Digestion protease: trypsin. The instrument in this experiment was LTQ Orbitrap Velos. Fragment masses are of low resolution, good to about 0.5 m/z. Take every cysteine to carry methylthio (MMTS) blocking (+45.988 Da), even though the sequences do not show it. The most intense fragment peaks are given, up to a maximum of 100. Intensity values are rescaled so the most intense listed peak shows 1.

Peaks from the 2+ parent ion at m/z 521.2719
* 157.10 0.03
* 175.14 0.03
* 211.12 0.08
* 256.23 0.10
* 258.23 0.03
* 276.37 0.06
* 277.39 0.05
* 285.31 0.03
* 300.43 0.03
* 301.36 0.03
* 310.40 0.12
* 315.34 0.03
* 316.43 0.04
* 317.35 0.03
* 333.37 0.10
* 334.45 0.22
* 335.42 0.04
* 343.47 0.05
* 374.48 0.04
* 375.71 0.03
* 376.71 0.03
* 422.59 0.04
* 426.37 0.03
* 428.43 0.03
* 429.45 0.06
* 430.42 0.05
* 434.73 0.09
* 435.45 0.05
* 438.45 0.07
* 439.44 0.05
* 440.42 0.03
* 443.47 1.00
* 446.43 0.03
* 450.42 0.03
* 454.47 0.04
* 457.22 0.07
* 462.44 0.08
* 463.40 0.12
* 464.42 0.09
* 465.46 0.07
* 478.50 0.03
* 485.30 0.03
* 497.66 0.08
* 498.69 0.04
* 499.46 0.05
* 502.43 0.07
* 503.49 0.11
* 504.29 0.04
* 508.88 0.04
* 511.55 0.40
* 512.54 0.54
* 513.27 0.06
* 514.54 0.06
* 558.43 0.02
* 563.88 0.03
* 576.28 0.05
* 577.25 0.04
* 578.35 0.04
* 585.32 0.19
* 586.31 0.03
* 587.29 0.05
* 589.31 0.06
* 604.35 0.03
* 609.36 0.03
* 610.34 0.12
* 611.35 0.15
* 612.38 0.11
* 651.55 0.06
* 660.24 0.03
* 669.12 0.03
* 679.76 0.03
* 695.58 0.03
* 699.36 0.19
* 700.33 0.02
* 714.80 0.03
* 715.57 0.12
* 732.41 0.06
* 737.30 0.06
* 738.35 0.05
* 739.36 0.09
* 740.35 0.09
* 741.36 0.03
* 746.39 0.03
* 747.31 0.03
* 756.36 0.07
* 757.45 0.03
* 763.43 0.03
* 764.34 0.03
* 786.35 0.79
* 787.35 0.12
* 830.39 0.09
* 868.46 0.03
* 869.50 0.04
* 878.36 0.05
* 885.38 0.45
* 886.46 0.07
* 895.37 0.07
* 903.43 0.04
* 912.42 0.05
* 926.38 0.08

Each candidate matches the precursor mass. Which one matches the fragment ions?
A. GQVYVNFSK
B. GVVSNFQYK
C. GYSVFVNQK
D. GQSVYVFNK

The peptide is GVVSNFQYK (B). Matched b and y ion counts: 4 for A, 14 for B, 1 for C and 3 for D.

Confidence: near certain, 99%
Fragment matches: 157.10 is b(2) | 256.23 is b(3) | 443.47 is y(7) 2+ | 457.22 is b(5) | 512.54 is parent-H2O 2+ | 585.32 is y(4) | 587.29 is b(6)-NH3 | 604.35 is b(6) | 699.36 is y(5) | 700.33 is y(5) M+1 | 732.41 is b(7) | 786.35 is y(6) | 787.35 is y(6) M+1 | 868.46 is y(7)-NH3 | 885.38 is y(7) | 886.46 is y(7) M+1 | 895.37 is b(8)